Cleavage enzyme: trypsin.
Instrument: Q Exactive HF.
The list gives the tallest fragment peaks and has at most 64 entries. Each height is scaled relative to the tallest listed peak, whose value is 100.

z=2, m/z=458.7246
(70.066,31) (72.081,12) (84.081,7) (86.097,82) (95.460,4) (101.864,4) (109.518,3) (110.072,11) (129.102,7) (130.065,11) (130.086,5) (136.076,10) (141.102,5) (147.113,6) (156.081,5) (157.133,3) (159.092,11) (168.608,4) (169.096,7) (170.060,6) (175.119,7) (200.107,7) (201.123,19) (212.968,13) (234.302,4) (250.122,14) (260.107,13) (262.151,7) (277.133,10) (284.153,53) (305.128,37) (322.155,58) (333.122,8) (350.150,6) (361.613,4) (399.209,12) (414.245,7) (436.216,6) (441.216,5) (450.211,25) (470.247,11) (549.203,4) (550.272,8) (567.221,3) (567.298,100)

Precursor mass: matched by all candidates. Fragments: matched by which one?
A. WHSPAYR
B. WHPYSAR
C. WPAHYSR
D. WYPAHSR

D: WYPAHSR. The counts of b and y ions that match are 1 for A, 1 for B, 2 for C and 7 for D.

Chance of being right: 98%
Assignments:
ion	m/z
Imm-P	70.066
Imm-H	110.072
Imm-Y	136.076
internal-PA-CO	141.102
Imm-W	159.092
internal-PA	169.096
y1+	175.119
y2+	262.151
y5++	284.153
a2+	322.155
b2+	350.150
y3+	399.209
p-NH3++	450.211
y4+	470.247
y5-NH3+	550.272
y5+	567.298